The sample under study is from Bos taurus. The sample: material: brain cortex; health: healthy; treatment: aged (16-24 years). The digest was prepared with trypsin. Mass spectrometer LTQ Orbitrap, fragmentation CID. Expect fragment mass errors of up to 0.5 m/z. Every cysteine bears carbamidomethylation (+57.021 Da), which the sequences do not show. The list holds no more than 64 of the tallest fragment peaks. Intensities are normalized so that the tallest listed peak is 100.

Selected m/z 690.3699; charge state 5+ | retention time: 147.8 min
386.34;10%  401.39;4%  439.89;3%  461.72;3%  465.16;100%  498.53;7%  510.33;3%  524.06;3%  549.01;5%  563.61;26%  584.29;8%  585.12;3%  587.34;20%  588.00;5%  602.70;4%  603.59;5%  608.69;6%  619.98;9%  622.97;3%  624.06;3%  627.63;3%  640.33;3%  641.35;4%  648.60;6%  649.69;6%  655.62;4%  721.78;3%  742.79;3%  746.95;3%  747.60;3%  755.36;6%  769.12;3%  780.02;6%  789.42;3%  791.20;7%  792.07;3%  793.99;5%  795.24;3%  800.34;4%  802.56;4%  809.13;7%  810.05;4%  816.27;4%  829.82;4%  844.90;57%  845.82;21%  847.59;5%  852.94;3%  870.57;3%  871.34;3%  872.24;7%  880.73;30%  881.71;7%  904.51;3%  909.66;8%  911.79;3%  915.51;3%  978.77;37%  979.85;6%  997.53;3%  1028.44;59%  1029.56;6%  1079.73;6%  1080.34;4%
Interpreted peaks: 386.34: y4 | 755.36: y7 +QLK | 584.29: y11++ | 587.34: y17+++ | 791.20: b8 | 844.90: b17++ | 978.77: b20++ +APV | 1028.44: b21++ +V | 792.07: b8 M+1
Leading candidate: MGYAAEAPYDAIHVGAAAPVVPQALIDQLKPGGR isolated at M+1 (75%); or MGYAAEAPYDAIHVGAAAPVVPQ[Deamidated]ALIDQLKPGGR (15%)
The 1 Da shift has two readings: isotope or deamidation.
Protein: Protein-L-isoaspartate(D-aspartate) O-methyltransferase (PCMT1, P15246)
Protein positions: 145-178
Observed mass: 3446.813 Da (M+1 peak)